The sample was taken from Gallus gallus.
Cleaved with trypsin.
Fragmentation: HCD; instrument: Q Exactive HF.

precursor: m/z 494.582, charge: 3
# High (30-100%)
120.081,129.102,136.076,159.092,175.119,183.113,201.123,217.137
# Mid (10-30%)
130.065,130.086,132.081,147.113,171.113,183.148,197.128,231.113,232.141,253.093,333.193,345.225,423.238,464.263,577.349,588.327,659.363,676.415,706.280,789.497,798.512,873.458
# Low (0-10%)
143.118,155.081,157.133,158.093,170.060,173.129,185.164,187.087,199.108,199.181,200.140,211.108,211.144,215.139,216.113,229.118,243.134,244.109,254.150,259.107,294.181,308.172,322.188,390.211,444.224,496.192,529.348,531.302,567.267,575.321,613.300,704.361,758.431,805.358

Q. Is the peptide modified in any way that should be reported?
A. The answer is no.

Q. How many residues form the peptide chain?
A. Length: 13 residues.

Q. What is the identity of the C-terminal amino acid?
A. Arginine (R).

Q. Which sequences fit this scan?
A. EVGWHDVAGWLGR
ID confidence: very strong

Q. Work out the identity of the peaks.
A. 175.119 y1 +R, 232.141 y2 +G, 345.225 y3 +L, 531.302 y4 +W, 588.327 y5 +G, 659.363 y6 +A, 758.431 y7 +V, 873.458 y8 +D, 229.118 b2 +EV, 158.093 y1-NH3, 211.108 b2-H2O, 805.358 b7-H2O, 201.123 a2, 496.192 int. GWHD, 159.092 immonium W

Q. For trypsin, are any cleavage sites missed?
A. The peptide contains none.